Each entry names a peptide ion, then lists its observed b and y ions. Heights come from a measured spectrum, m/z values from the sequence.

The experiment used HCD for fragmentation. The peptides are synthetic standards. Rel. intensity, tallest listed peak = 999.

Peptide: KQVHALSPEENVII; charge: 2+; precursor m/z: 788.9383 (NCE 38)
132.102 60 y1
245.186 350 y2
257.161 60 b2
356.229 210 b3
382.724 160 b7²⁺
431.251 130 b8²⁺
493.288 420 b4
495.772 460 b9²⁺
560.293 480 b10²⁺
564.325 430 b5
617.315 390 b11²⁺
666.849 90 b12²⁺
677.409 709 b6
764.441 999 b7
861.494 40 b8
990.537 280 b9
1119.579 270 b10
1233.622 290 b11
1332.691 50 b12

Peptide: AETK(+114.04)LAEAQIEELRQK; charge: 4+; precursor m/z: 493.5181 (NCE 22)
201.087 310 b2
272.640 40 b4²⁺
272.682 10 y4²⁺
302.135 40 b3
329.182 50 b5²⁺
337.203 10 y5²⁺
348.533 10 y8³⁺
364.701 100 b6²⁺
372.212 50 y9³⁺
401.725 70 y6²⁺
415.226 40 y10³⁺
429.222 40 b7²⁺
438.905 80 y11³⁺
458.267 180 y7²⁺
464.740 30 b8²⁺
476.600 40 y12³⁺
522.296 230 y8²⁺
544.273 70 b4
544.357 10 y4
557.313 110 y13³⁺
557.814 519 y9²⁺
585.312 90 b10²⁺
590.995 999 y14³⁺
608.987 10 b15³⁺
622.336 889 y10²⁺
634.009 30 y15³⁺
657.357 120 b5
657.854 669 y11²⁺
673.399 30 y5
714.396 210 y12²⁺
728.394 70 b6
802.442 40 y6
857.436 40 b7
915.526 20 y7
928.473 10 b8

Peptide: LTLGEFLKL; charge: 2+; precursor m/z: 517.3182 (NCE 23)
132.102 60 y1
215.139 519 b2
260.197 130 y2
373.281 30 y3
385.245 20 b4
410.252 120 y7²⁺
451.771 30 b8²⁺
460.776 50 y8²⁺
514.287 30 b5
520.349 70 y4
649.392 50 y5
661.356 40 b6
706.413 460 y6
774.440 90 b7
819.497 999 y7
902.535 70 b8
920.545 290 y8

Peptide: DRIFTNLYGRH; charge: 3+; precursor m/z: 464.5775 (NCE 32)
156.077 180 y1
185.103 20 y3²⁺
266.635 140 y4²⁺
272.135 90 b2
312.178 20 y2
317.171 50 b5²⁺
323.177 50 y5²⁺
369.199 759 y3
380.198 10 y6²⁺
385.219 150 b3
430.735 20 b7²⁺
532.263 999 y4
618.828 20 b10²⁺
633.336 200 b5
645.347 160 y5
747.378 639 b6
759.390 60 y6
860.462 110 b7